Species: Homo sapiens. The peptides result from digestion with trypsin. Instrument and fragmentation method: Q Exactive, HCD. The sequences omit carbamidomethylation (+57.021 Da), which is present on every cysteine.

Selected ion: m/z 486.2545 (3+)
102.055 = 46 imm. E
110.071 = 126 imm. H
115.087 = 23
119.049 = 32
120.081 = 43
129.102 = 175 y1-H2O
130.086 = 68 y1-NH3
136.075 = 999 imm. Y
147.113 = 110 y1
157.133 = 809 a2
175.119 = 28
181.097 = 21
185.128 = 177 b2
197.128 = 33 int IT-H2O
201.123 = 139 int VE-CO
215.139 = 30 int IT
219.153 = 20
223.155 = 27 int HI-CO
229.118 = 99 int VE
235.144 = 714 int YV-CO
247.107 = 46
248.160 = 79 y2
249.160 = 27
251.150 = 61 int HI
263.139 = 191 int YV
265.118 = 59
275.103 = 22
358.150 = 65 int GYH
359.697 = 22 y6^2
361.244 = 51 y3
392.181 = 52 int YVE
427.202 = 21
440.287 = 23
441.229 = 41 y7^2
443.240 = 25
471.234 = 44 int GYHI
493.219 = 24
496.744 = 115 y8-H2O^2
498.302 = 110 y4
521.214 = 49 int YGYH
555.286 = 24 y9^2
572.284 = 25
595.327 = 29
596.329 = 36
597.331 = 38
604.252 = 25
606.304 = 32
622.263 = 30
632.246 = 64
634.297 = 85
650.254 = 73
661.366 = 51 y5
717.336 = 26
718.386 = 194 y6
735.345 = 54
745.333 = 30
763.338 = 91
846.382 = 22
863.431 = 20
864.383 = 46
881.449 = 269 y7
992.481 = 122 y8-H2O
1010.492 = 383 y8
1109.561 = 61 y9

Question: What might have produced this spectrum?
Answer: AIYVEYGYHITK [almost certain, 99%]

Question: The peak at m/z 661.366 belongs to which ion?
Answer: m/z 661.366 = y5; the last 5 residues (YHITK), charge 1+.

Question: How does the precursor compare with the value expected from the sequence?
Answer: Error +1.3 ppm vs. calculated m/z 486.2539.